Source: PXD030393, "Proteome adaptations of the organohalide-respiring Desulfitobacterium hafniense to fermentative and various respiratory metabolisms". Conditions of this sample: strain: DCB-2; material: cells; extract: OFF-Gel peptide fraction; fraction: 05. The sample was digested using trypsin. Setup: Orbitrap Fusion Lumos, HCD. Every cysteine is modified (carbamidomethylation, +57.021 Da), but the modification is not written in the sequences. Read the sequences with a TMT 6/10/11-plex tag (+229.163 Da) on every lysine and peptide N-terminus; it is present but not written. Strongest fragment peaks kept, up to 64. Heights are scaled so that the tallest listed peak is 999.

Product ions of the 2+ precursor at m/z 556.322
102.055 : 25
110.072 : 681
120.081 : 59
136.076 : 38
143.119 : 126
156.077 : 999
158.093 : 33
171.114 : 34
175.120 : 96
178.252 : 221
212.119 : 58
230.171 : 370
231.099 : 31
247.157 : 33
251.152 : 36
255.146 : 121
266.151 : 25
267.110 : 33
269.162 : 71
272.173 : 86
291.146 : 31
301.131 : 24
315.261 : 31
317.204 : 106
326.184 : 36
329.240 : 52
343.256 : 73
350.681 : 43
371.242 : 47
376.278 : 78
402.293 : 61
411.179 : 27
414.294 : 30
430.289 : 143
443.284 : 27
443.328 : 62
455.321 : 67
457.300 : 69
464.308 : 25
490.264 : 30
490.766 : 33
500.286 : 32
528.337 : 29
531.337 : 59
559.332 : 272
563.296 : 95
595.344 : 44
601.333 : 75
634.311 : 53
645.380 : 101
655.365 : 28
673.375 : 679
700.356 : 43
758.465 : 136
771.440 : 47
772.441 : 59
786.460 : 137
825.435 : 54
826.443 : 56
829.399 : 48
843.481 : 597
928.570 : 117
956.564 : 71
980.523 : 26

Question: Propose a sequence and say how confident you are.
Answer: SLENIGLH - near certain, 99%

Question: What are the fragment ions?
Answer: 156.077 [y1], 269.162 [y2], 326.184 [y3], 317.204 [b1], 430.289 [b2], 559.332 [b3], 673.375 [b4], 786.460 [b5], 843.481 [b6], 956.564 [b7], 251.152 [y2-H2O], 655.365 [b4-H2O], 402.293 [a2], 531.337 [a3], 645.380 [a4], 758.465 [a5], 928.570 [a7], 143.119 [IG-CO internal], 171.114 [IG internal], 102.055 [imm E], 110.072 [imm H], 230.171 [intact tag]

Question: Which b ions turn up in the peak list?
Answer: b1, b2, b3, b4, b5, b6 and b7.